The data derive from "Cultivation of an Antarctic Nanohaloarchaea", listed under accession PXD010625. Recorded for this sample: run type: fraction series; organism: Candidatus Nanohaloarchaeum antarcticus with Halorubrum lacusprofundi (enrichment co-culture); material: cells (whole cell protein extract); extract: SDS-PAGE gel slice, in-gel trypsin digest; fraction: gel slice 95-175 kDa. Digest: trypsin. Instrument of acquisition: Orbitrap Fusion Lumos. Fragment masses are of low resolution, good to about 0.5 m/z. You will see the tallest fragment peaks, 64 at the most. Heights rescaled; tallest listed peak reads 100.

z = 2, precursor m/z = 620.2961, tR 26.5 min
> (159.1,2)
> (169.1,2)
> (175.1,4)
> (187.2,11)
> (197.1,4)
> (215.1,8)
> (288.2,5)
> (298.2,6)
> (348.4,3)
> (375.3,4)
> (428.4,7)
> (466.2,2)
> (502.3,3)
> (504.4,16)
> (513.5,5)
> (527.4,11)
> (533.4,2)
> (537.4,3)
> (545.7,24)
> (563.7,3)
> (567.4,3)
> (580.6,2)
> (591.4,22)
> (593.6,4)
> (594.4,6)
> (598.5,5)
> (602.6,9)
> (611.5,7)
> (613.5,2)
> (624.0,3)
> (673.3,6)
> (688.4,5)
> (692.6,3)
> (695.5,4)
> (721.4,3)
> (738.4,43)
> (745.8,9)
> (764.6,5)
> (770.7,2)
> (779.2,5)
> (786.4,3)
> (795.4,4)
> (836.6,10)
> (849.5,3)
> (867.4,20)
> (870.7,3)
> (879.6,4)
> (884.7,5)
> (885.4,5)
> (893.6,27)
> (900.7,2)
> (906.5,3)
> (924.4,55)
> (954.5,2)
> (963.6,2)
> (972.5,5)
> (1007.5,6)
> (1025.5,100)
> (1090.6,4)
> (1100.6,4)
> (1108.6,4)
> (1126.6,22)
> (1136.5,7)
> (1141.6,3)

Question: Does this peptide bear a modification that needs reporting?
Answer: No.

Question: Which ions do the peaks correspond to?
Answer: 175.1: y1 | 375.3: y3 | 504.4: y4 | 591.4: y5 | 738.4: y6 | 867.4: y7 | 924.4: y8 | 1025.5: y9 | 1126.6: y10 | 215.1: b2 | 502.3: b5 | 721.4: y6-NH3 | 849.5: y7-H2O | 906.5: y8-H2O | 1007.5: y9-H2O | 1108.6: y10-H2O | 197.1: b2-H2O | 298.2: b3-H2O | 187.2: a2 | 288.2: a3 | 611.5: parent-H2O++

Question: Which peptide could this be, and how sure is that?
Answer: LTTGEFSEAER
Assignment confidence: confident

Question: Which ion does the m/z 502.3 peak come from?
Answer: The signal at m/z 502.3 corresponds to b5, namely the first 5 residues (LTTGE), charge 1+.

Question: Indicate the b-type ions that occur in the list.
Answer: b2 and b5.

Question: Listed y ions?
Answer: y1, y3, y4, y5, y6, y7, y8, y9 and y10.

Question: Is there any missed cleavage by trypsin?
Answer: No missed sites.